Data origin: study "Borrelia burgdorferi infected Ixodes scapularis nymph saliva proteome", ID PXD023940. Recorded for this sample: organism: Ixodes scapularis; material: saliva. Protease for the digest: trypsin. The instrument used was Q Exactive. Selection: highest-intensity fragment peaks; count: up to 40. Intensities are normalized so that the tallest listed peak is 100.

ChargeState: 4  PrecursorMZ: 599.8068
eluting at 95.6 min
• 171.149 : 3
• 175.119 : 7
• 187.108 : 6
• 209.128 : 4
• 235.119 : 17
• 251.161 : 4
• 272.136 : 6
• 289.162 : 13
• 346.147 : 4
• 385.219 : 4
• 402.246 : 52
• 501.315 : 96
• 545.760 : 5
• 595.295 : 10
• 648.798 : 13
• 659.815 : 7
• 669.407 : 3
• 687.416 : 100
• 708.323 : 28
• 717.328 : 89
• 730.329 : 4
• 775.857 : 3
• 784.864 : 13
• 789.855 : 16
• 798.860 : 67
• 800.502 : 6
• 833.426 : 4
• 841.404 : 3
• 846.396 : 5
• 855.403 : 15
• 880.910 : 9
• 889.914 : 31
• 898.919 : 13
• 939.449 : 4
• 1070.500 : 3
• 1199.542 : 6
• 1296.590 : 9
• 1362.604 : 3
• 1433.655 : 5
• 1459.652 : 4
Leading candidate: HPEAERLPC[+57.0215]VEDYLSVVLNR - 99%
Modifications: carbamidomethylation on C9
Elemental formula: C104H166N30O33S
Theoretical neutral mass: 2395.1954 Da
Mass error: +1.1 ppm
Matched intensity: 89%
Cleavages seen: 13 of 19
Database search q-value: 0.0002
Organism: Oryctolagus cuniculus
Interpreted peaks:
• 171.149 : 3 = unknown
• 175.119 : 7 = y1
• 187.108 : 6 = int SV
• 209.128 : 4 = unknown
• 235.119 : 17 = b2
• 251.161 : 4 = y4++
• 272.136 : 6 = y2-NH3
• 289.162 : 13 = y2
• 346.147 : 4 = unknown
• 385.219 : 4 = y3-NH3
• 402.246 : 52 = y3
• 501.315 : 96 = y4
• 545.760 : 5 = b9++
• 595.295 : 10 = b10++
• 648.798 : 13 = unknown
• 659.815 : 7 = b11++
• 669.407 : 3 = y6-H2O
• 687.416 : 100 = y6
• 708.323 : 28 = b12-H2O++
• 717.328 : 89 = b12++
• 730.329 : 4 = unknown
• 775.857 : 3 = unknown
• 784.864 : 13 = unknown
• 789.855 : 16 = b13-H2O++
• 798.860 : 67 = b13++
• 800.502 : 6 = y7
• 833.426 : 4 = b7
• 841.404 : 3 = unknown
• 846.396 : 5 = b14-H2O++
• 855.403 : 15 = b14++
• 880.910 : 9 = unknown
• 889.914 : 31 = b15-H2O++
• 898.919 : 13 = b15++
• 939.449 : 4 = b16-H2O++
• 1070.500 : 3 = unknown
• 1199.542 : 6 = unknown
• 1296.590 : 9 = unknown
• 1362.604 : 3 = unknown
• 1433.655 : 5 = b12
• 1459.652 : 4 = unknown